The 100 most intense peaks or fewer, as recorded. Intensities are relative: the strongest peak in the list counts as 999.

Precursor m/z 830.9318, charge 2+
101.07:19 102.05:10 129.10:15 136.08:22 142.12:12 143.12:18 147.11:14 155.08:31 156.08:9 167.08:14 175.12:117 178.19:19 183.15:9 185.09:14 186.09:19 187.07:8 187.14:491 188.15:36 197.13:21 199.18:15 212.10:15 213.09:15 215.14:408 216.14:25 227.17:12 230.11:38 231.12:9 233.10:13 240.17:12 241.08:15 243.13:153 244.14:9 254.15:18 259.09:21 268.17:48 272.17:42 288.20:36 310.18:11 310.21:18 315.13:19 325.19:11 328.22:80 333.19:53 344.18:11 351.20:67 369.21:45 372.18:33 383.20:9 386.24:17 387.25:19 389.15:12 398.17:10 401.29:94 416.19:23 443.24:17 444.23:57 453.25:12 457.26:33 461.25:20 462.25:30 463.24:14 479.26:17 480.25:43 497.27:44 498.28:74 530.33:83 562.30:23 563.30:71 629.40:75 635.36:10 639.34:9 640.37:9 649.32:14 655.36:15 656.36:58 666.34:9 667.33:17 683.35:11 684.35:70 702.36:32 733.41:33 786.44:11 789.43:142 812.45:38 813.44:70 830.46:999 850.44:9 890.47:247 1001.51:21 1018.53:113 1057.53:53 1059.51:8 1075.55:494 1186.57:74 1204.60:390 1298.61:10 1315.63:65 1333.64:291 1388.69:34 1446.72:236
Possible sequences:
1. TILEEGQTC[+57.0215]VELIR, probability 0.99
Calculated mass: 1659.8502 Da; Precursor mass error: -0.7 ppm; Explained intensity: 61%; Stretches of unproven order: T1-I2
Labelled peaks:
Imm-Q: 101.07
Imm-E: 102.05
y1: 175.12
int GQ: 186.09
int EG: 187.07
a2: 187.14
a2 isotope: 188.15
b2-H2O: 197.13
int IL-CO: 199.18
int QT-H2O: 212.10
b2: 215.14
b2 isotope: 216.14
int IL: 227.17
int QT: 230.11
int QT isotope: 231.12
int EE-H2O: 241.08
int LE: 243.13
int LE isotope: 244.14
int EE: 259.09
y2: 288.20
b3-H2O: 310.21
int EGQ: 315.13
b3: 328.22
int LEE: 372.18
int C[+57.0215]VE: 389.15
y3: 401.29
b4: 457.26
y4: 530.33
y5: 629.40
y6: 789.43
y7: 890.47
y8-NH3: 1001.51
y8: 1018.53
y9-H2O: 1057.53
y9: 1075.55
y10: 1204.60
y11-H2O: 1315.63
y11: 1333.64
y12: 1446.72

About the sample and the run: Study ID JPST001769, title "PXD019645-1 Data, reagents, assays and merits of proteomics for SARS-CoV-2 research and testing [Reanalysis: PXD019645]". Proteins were subjected to digestion with trypsin. The instrument used was Orbitrap Fusion Lumos.